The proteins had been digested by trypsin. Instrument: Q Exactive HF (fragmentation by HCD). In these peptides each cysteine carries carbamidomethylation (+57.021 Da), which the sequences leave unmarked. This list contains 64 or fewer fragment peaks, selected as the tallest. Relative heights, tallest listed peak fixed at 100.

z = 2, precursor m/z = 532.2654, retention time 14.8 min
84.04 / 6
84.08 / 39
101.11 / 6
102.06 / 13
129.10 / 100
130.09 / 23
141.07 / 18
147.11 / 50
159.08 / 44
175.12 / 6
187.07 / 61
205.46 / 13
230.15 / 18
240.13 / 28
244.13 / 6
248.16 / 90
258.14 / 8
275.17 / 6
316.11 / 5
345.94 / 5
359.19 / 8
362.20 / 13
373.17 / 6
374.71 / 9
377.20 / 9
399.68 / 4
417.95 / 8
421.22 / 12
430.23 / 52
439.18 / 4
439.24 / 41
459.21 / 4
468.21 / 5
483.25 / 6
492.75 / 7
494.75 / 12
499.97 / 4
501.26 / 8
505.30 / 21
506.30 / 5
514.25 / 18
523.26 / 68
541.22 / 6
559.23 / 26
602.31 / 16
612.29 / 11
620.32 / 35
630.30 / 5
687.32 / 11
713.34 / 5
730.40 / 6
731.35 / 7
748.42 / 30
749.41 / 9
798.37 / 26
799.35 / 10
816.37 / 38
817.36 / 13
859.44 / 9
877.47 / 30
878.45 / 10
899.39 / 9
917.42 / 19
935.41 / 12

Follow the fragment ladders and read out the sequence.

Precursor m/z = 532.2654, charge = 2+, neutral mass = 1062.516 Da.

y series, read from the C-terminus, starting from water plus a proton (19.018):
y1 147.11: +128.09 = K
y2 248.16: +101.05 = T
y3 377.20: +129.04 = E
y4 505.30: +128.10 = K
y5 620.32: +115.02 = D
y6 748.42: +128.10 = K
y7 877.47: +129.05 = E
Remaining mass between the last y ion and MH+: 186.05 = tentatively A + D, or E + G, order unknown

From the N-terminus, the b series, with one proton (1.007) as its origin:
b ion 187.07: +186.06 = tentatively W, or A + D, or E + G, order unknown
b ion 316.11: +129.04 = E
b ion 559.23: +243.12 = tentatively D + K, or G + W, or R + S, order unknown
b ion 687.32: +128.09 = K
b ion 816.37: +129.05 = E
b ion 917.42: +101.05 = T
MH+ less water exceeds the last b ion by 128.09, corresponding to K

Putting the steps together: {186.06}EKDKETK. This is not a full sequence.

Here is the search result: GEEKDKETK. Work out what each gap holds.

GE weighs 186.064, for the gap of 186.06.
The whole peptide comes to 1062.519 Da, against 1062.516 measured.

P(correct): 0.99
Marked peaks: 129.10 is y1-H2O, 248.16 is y2, 523.26 is parent-H2O 2+, 187.07 is b2, 430.23 is y7-H2O 2+, 147.11 is y1, 159.08 is a2, 439.24 is y7 2+, 84.08 is K-NH3 immonium, 816.37 is b7, 620.32 is y5, 877.47 is y7, 748.42 is y6, 240.13 is internal-EK-H2O, 798.37 is b7-H2O, 559.23 is b5, 130.09 is y1-NH3, 505.30 is y4, 917.42 is b8, 230.15 is y2-H2O, 602.31 is y5-H2O, 102.06 is E immonium, 494.75 is y8-H2O 2+, 687.32 is b6, 799.35 is b7-NH3, 377.20 is y3, 859.44 is y7-H2O, 374.71 is y6 2+, 258.14 is internal-EK, 501.26 is internal-EKDK, 359.19 is y3-H2O, 541.22 is b5-H2O, 373.17 is internal-EKD, 730.40 is y6-H2O, 101.11 is K immonium, 244.13 is internal-KD, 84.04 is E-H2O immonium, 316.11 is b3, 459.21 is b8 2+, 399.68 is b7-H2O 2+